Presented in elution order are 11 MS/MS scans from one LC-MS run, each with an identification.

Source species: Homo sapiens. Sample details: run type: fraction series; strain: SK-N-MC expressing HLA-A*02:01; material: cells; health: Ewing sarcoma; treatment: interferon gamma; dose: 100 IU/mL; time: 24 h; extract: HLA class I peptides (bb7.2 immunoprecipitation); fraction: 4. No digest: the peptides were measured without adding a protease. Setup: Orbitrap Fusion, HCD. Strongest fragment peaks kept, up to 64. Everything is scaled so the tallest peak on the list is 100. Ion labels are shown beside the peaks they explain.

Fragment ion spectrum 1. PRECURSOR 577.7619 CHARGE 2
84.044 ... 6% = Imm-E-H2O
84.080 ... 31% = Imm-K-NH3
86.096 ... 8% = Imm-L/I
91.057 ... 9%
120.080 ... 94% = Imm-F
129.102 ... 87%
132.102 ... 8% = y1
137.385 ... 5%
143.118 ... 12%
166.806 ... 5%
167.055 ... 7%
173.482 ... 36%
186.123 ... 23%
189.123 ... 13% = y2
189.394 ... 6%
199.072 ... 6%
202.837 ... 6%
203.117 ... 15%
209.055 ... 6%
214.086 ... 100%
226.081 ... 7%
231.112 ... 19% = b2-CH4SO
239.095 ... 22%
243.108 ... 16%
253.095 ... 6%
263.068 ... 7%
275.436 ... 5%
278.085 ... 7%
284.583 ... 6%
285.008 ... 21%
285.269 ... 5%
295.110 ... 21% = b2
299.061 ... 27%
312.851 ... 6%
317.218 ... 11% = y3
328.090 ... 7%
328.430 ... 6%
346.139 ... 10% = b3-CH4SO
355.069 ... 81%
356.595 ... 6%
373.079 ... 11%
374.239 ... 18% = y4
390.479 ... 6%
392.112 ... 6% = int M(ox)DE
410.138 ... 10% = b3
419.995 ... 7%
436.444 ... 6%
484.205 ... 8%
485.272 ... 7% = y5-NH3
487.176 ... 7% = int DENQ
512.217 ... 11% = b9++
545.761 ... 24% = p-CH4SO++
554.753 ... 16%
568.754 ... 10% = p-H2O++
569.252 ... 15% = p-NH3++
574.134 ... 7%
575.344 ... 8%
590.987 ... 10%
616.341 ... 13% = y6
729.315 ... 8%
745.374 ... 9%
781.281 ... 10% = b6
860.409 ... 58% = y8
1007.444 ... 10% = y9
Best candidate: FM(ox)DENQGKGI, near certain, 99%
Mods: oxidation on M2 | Elemental formula: C48H75N13O18S | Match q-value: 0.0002

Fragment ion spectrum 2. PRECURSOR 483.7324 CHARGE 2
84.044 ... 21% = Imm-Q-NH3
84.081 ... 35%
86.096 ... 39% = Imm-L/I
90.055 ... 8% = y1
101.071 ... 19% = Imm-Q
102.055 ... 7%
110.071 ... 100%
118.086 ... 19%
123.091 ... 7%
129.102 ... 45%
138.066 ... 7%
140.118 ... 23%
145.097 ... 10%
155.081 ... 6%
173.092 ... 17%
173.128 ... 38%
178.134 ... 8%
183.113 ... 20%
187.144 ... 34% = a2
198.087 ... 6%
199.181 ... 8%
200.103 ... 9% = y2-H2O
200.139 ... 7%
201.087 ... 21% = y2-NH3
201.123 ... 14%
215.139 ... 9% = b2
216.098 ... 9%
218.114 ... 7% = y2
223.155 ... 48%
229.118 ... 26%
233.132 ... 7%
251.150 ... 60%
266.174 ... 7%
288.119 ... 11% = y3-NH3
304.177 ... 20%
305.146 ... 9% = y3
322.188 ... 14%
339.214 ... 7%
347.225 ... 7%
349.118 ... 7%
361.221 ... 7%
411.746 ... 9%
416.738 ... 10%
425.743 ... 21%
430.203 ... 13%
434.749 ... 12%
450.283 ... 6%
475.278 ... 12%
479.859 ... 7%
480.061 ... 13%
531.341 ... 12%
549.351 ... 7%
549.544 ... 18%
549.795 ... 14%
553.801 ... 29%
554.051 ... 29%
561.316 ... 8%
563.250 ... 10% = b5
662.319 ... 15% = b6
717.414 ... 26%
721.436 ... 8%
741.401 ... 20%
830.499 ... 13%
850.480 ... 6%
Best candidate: TLSNM(ox)VSQA, very likely, 90%
Mods: oxidation on M5 | Elemental formula: C38H67N11O16S | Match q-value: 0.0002
Probable co-eluting peptide: HLAKVTAEV (2+), giving 118.086 -> y1, 251.150 -> b2, 322.188 -> b3, 450.283 -> b4, 549.351 -> b5, 717.414 -> y7, 721.436 -> b7, 830.499 -> y8, 850.480 -> b8

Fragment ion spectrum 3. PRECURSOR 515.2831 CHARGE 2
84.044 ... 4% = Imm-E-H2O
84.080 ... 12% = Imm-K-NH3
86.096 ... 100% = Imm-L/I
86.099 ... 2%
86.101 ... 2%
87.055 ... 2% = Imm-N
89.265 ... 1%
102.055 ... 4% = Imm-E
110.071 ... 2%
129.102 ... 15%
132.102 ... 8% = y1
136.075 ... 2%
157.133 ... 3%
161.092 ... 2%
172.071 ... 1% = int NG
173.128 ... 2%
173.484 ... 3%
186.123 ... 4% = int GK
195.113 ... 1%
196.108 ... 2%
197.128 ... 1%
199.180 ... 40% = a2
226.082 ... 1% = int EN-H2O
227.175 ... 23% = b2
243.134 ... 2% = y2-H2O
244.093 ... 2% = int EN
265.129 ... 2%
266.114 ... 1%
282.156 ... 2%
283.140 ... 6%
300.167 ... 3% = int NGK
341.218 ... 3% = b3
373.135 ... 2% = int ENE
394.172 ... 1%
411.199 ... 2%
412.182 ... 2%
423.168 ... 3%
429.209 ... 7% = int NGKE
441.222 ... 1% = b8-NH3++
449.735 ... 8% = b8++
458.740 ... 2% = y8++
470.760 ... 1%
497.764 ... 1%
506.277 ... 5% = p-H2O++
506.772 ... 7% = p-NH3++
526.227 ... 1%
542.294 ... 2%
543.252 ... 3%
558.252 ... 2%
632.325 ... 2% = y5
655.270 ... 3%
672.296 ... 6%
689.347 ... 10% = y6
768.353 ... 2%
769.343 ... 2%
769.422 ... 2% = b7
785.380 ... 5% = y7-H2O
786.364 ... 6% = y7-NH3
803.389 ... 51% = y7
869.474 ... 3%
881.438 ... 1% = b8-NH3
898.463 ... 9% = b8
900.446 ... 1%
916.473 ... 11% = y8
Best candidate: ILNGKENEI, near certain, 98%
Mods: none | Elemental formula: C44H76N12O16 | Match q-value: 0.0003

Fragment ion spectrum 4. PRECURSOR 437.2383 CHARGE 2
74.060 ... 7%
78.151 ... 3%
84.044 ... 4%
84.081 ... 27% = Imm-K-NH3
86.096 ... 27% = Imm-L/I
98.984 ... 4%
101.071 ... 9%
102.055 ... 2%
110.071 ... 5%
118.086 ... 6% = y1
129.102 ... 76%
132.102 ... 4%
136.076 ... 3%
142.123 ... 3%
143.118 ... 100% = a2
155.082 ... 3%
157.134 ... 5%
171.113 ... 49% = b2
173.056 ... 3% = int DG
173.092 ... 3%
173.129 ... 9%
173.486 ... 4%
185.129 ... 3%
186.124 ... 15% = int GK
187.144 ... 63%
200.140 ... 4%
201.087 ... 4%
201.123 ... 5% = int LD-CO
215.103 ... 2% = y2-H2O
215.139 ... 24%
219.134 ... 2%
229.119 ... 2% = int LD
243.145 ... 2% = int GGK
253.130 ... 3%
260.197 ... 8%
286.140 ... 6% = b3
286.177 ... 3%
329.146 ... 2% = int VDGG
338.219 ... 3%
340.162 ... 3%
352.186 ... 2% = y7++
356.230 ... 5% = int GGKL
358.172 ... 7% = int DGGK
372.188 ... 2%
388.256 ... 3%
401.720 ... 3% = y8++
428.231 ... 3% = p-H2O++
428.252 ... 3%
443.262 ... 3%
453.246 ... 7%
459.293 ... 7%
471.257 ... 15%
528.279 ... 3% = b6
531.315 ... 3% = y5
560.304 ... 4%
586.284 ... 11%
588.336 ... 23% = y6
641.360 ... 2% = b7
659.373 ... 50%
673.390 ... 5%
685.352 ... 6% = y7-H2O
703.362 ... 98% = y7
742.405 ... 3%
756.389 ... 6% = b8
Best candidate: AVDGGKLDV, near certain, 99%
Mods: none | Elemental formula: C37H64N10O14 | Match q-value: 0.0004
Probable co-eluting peptide: TLAEAGAKI (2+), giving 132.102 -> y1, 215.139 -> b2, 260.197 -> y2, 286.177 -> b3, 388.256 -> y4, 459.293 -> y5, 659.373 -> y7, 742.405 -> b8

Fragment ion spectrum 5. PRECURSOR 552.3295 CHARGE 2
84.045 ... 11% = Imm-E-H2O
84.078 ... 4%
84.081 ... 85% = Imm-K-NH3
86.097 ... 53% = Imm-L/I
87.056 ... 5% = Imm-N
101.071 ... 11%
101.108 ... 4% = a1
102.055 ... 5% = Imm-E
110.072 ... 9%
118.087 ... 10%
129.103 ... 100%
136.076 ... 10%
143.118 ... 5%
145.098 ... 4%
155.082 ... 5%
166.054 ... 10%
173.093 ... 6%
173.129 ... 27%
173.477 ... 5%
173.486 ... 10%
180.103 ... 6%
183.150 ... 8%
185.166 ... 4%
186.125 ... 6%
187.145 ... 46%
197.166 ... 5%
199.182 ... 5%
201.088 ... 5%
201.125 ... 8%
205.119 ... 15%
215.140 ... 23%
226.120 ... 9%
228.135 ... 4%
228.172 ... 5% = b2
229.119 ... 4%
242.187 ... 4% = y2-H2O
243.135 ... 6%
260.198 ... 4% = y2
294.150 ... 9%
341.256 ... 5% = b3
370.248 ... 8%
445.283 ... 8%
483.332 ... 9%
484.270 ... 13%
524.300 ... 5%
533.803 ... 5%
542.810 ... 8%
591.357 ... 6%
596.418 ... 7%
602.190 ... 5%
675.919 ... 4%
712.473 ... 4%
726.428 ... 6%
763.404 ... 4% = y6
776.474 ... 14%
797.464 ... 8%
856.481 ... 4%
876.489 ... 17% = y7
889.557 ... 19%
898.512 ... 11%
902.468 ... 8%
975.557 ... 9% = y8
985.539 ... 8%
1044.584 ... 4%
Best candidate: KVLELM(ox)NKL, very likely, 90%
Mods: oxidation on M6 | Elemental formula: C49H90N12O14S | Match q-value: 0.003

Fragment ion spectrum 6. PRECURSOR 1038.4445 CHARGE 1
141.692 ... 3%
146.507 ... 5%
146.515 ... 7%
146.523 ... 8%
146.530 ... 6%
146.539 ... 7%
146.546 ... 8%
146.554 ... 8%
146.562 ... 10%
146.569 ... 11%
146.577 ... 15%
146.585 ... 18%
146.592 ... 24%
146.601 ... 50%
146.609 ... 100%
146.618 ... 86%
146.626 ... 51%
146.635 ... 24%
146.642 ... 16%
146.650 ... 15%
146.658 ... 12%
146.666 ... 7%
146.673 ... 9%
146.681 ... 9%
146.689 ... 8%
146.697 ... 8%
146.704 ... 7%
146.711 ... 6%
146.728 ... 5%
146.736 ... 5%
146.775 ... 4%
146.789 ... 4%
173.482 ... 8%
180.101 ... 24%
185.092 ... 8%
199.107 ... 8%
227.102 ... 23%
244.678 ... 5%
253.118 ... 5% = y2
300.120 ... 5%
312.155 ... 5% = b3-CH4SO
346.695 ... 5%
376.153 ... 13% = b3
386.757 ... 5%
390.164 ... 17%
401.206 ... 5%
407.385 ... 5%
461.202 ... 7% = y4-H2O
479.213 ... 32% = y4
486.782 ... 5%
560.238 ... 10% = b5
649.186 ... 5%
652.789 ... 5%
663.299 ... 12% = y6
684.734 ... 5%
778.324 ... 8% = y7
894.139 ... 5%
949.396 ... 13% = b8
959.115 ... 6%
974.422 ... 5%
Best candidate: LM(ox)DPSPEYA, very likely, 90%
Mods: oxidation on M2 | Elemental formula: C45H67N9O17S | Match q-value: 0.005

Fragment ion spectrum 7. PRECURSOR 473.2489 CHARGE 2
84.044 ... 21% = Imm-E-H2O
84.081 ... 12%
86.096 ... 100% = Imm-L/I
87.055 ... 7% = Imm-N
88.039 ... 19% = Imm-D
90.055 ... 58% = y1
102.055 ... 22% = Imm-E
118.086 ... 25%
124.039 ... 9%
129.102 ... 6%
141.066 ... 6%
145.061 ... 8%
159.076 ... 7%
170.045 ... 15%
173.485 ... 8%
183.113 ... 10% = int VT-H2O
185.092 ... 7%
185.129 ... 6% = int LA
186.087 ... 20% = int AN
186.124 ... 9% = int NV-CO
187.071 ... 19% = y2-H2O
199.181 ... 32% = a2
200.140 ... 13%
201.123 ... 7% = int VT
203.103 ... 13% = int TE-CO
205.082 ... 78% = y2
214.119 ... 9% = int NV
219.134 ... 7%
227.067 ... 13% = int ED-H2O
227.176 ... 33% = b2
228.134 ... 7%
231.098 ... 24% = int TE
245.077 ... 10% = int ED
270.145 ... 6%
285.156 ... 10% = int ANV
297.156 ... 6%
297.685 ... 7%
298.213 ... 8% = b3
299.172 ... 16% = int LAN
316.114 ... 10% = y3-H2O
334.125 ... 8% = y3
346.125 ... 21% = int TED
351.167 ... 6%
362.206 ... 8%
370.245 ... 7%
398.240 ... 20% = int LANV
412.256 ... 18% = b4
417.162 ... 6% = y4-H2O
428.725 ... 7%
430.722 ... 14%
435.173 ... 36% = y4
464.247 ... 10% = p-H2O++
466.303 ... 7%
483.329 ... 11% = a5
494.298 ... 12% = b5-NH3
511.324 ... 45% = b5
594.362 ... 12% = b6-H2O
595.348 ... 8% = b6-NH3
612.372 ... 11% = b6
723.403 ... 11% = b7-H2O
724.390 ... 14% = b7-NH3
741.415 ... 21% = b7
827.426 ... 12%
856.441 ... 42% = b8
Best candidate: ILANVTEDA, near certain, 99%
Mods: none | Elemental formula: C40H68N10O16 | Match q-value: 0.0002

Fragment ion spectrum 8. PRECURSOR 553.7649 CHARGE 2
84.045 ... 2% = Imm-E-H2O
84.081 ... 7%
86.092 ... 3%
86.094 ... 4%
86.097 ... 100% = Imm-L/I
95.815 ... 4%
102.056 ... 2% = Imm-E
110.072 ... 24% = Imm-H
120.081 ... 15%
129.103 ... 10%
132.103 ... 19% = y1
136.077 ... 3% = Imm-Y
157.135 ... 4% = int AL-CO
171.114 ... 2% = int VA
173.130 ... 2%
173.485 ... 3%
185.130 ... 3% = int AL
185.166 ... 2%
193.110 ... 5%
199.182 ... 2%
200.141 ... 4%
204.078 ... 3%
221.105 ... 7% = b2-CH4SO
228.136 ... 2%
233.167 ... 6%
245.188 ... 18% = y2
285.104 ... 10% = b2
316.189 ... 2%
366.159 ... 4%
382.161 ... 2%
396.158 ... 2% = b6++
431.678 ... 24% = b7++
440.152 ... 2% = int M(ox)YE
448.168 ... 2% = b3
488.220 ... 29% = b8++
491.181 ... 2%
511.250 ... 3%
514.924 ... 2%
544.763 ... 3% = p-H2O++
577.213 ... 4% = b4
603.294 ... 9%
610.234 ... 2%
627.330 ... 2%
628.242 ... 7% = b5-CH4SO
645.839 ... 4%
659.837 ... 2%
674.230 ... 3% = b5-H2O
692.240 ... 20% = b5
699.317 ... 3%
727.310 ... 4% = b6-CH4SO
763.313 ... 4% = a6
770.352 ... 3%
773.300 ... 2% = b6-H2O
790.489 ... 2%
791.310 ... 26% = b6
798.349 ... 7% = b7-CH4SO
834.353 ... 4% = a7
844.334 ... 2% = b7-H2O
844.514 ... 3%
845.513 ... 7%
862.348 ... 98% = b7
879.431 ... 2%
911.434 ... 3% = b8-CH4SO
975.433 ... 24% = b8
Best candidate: HM(ox)YEDVALI, near certain, 99%
Mods: oxidation on M2 | Elemental formula: C49H75N11O16S | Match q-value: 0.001

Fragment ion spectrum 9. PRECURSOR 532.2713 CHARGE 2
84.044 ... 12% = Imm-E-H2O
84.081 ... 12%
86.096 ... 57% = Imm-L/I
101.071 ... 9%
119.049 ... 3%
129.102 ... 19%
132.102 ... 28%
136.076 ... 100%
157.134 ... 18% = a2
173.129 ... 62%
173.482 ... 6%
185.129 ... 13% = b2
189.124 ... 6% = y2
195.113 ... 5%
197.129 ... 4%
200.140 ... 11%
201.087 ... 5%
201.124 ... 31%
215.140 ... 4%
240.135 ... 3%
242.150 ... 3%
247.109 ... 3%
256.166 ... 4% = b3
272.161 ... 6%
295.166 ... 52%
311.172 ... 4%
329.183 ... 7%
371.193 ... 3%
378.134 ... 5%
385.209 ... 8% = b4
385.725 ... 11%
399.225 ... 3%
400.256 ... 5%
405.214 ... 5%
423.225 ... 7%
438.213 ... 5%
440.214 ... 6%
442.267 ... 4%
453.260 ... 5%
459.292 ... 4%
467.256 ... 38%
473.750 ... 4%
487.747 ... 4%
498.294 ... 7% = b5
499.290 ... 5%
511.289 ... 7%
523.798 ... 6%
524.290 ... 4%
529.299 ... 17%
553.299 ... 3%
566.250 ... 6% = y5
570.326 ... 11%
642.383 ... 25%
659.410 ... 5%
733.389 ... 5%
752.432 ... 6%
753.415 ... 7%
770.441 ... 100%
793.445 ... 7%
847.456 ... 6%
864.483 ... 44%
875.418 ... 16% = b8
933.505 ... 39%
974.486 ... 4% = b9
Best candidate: ALAEITEM(ox)VA, very likely, 90%
Mods: oxidation on M8 | Elemental formula: C45H78N10O17S | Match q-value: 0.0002
Probable co-eluting peptide: SLAKEIQYL (2+), giving 132.102 -> y1, 201.124 -> b2, 272.161 -> b3, 295.166 -> y2, 400.256 -> b4, 423.225 -> y3, 529.299 -> b5, 642.383 -> b6, 770.441 -> b7, 793.445 -> y6, 864.483 -> y7, 933.505 -> b8

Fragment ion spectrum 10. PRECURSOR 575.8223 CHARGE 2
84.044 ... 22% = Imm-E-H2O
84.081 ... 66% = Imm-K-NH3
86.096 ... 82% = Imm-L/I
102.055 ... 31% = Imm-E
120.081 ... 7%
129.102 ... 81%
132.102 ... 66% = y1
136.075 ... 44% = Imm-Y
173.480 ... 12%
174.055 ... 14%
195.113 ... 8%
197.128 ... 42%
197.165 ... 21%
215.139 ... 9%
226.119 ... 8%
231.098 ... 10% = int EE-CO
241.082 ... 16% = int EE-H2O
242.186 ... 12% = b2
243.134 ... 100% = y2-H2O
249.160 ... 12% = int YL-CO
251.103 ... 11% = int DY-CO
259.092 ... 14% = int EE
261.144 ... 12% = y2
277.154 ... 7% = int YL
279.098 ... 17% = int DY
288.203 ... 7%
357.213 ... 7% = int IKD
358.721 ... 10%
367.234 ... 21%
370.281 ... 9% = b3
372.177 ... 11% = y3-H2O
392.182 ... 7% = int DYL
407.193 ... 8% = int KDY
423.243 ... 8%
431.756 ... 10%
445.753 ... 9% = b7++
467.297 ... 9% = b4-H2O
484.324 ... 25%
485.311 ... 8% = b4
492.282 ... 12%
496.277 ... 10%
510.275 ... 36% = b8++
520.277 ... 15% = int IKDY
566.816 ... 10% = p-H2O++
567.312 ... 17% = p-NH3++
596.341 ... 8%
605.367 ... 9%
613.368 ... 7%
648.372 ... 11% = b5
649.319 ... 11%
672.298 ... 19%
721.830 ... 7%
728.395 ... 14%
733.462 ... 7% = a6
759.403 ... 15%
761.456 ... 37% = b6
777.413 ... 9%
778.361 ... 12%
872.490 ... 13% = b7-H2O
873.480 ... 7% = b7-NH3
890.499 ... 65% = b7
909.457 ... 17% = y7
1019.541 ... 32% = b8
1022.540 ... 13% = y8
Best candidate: KIKDYLEEL, near certain, 99%
Mods: none | Elemental formula: C53H87N11O17 | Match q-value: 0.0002

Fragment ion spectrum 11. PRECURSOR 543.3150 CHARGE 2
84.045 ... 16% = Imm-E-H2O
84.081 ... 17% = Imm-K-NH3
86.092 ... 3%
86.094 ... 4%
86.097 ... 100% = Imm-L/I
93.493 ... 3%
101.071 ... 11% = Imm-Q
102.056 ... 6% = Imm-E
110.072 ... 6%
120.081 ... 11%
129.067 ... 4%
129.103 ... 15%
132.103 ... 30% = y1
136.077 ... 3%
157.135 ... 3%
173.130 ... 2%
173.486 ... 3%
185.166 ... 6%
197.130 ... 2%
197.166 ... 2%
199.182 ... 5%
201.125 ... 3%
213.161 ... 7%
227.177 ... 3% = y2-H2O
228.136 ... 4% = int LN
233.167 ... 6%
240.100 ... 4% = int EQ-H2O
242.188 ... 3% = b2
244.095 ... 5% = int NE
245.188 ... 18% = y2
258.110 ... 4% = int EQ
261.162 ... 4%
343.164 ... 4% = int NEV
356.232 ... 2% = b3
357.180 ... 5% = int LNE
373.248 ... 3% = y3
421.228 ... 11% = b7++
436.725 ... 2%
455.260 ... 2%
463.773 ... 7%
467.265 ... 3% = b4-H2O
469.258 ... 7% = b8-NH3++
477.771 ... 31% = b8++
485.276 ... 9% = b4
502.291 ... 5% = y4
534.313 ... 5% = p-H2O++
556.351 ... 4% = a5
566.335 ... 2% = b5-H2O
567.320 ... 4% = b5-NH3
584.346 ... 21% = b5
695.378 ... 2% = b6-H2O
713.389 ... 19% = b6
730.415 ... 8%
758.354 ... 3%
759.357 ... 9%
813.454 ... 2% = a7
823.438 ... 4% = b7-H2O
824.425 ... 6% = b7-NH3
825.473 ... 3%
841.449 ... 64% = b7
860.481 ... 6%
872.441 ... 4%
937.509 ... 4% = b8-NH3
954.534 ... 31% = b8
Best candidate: KLNEVEQLL, near certain, 99%
Mods: none | Elemental formula: C48H84N12O16 | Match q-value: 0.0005